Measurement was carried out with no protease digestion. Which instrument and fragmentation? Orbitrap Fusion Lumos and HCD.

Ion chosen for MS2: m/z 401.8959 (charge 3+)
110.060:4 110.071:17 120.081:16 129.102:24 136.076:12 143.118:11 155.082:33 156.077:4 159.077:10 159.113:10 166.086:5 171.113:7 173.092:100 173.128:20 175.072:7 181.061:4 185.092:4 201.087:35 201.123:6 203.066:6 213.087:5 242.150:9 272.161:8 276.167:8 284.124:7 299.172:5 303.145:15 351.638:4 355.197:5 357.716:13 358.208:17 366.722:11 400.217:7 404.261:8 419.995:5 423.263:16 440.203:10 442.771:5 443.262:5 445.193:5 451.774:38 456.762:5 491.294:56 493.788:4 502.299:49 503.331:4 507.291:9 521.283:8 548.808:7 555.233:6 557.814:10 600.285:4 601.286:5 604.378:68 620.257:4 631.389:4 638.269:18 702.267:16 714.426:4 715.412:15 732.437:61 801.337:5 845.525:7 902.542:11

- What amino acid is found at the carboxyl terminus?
  That is threonine (T).

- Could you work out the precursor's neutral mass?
  Neutral mass = 3 × (m/z − 1.00728) = 1202.666 Da.

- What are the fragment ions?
  276.167 y2 +RT, 404.261 y3 +K, 491.294 y4 +S, 604.378 y5 +L, 732.437 y6 +Q, 366.722 y6++, 845.525 y7 +L, 423.263 y7++, 902.542 y8 +G, 451.774 y8++, 502.299 y9++ +T, 201.087 b2 +AE, 714.426 y6-H2O, 715.412 y6-NH3, 357.716 y6-H2O++, 358.208 y6-NH3++, 442.771 y8-H2O++, 443.262 y8-NH3++, 493.788 y9-NH3++, 557.814 y10-H2O++, 284.124 b3-H2O, 173.092 a2, 143.118 internal GL-CO, 159.077 internal TG, 171.113 internal GL, 173.128 internal LS-CO, 201.123 internal LS, 242.150 internal LQ, 272.161 internal TGL, 299.172 internal GLQ, 400.217 internal TGLQ

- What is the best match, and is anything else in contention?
  AETGLQLSKRT 99%
Looks chimeric with: AEDSVM(ox)DHHF, charge 3, m/z 401.83; its peaks: 166.086 y1, 303.145 y2, 440.203 y3, 555.233 y4, 702.267 y5, 801.337 y6